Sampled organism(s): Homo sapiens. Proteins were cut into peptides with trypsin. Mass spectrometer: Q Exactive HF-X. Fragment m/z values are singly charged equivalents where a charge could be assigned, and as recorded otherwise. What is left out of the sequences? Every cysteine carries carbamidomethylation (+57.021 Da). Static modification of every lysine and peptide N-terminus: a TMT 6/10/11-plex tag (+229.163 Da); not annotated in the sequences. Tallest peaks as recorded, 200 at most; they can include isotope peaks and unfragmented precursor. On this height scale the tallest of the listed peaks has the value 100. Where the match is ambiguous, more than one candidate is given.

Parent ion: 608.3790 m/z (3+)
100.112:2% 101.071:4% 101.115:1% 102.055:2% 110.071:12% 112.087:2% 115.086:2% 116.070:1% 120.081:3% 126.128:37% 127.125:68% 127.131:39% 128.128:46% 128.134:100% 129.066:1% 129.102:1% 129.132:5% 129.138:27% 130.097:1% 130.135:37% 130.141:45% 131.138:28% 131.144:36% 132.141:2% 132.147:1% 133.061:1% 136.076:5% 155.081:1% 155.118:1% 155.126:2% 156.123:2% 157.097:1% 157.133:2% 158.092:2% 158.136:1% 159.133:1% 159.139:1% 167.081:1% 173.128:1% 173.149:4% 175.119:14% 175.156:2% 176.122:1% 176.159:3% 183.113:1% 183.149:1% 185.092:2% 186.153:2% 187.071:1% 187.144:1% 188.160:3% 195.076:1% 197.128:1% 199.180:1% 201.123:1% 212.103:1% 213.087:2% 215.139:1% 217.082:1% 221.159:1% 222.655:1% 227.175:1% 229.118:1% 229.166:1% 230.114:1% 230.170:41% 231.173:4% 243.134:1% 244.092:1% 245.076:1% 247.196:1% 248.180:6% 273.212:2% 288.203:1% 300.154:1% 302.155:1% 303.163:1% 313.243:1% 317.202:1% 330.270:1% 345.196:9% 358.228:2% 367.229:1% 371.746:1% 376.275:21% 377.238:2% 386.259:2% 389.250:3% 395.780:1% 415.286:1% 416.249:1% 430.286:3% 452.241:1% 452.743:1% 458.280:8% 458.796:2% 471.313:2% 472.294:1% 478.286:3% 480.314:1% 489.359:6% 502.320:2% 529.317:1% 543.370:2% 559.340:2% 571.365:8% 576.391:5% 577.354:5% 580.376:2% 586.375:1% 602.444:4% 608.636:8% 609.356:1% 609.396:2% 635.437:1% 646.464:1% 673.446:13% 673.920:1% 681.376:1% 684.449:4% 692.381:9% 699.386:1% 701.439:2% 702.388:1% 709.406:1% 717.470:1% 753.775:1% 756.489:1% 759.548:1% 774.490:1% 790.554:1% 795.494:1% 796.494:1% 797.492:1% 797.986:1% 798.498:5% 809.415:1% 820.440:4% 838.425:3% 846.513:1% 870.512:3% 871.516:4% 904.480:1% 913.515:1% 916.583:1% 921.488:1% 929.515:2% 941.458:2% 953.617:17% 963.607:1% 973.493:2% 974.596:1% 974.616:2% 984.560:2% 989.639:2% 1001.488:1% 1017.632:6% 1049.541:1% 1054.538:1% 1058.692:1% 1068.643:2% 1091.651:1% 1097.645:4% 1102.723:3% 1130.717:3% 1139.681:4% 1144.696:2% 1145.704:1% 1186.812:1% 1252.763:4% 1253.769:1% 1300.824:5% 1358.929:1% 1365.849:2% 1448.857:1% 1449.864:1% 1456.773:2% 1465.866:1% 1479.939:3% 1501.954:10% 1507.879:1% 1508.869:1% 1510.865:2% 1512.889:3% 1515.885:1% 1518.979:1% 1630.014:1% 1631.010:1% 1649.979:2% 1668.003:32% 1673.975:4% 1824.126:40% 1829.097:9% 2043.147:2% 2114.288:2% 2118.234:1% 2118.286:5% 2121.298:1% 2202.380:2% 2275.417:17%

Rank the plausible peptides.
DLILADYGKK
Assignment confidence: very high, 99%
Runners-up: none

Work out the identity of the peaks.
| m/z | ion |
|---|---|
| 376.275 | y1 |
| 790.554 | y3 |
| 395.780 | y3²⁺ |
| 953.617 | y4 |
| 1068.643 | y5 |
| 1139.681 | y6 |
| 1252.763 | y7 |
| 1365.849 | y8 |
| 345.196 | b1 |
| 458.280 | b2 |
| 571.365 | b3 |
| 684.449 | b4 |
| 870.512 | b6 |
| 317.202 | a1 |
| 430.286 | a2 |
| 543.370 | a3 |
| 136.076 | Y immonium |
| 230.170 | tag ion |
| 126.128 | reporter ion |
| 127.125 | reporter ion |
| 127.131 | reporter ion |
| 128.128 | reporter ion |
| 128.134 | reporter ion |
| 129.132 | reporter ion |
| 129.138 | reporter ion |
| 130.135 | reporter ion |
| 130.141 | reporter ion |
| 131.138 | reporter ion |
| 131.144 | reporter ion |
| 132.141 | reporter ion+i |
| 132.147 | reporter ion+i |
| 231.173 | tag ion+i |
| 1253.769 | y7+i |